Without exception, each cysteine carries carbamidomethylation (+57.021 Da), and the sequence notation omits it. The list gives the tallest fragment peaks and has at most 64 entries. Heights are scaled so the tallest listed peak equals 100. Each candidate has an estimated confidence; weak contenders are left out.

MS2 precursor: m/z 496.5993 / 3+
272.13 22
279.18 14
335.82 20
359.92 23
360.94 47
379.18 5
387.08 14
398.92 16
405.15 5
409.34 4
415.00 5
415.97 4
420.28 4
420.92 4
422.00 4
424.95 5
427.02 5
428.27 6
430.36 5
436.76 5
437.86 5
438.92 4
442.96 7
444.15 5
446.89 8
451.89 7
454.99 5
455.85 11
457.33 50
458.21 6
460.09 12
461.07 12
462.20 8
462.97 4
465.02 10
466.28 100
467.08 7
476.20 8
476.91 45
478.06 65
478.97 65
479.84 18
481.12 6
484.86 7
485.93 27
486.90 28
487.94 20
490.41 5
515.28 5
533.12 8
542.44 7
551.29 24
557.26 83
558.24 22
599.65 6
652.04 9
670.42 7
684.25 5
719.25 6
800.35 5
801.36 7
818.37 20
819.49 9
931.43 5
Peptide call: ANTFVGEVLGLDPR
Match probability: 99%
Alternative assignments: none
Molecular formula: C66H106N18O21
Calculated mass: 1486.7780 Da
Error: -1.3 ppm
Bond coverage: 7 of 13
Precursor neutral mass: 1486.776 Da
Residues whose order the peaks leave open: A1-N2, T3-V5, G6-E7, G10-L11, P13-R14
Explained peaks: 466.28 = b9²⁺; 557.26 = y5; 478.06 = y9²⁺; 457.33 = b9-H2O²⁺; 485.93 = b10-H2O²⁺; 551.29 = b11²⁺; 272.13 = y2; 558.24 = y5 iso1; 335.82 = y6²⁺; 818.37 = b8; 387.08 = y3; 279.18 = y5²⁺; 652.04 = y12²⁺; 819.49 = b8 iso1; 533.12 = b5; 670.42 = y6; 719.25 = b7; 515.28 = b5-H2O; 931.43 = b9

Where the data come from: Protease for the digest: trypsin. Fragment ions were generated by CID. Fragments were measured at unit resolution, so match them within 0.5 m/z.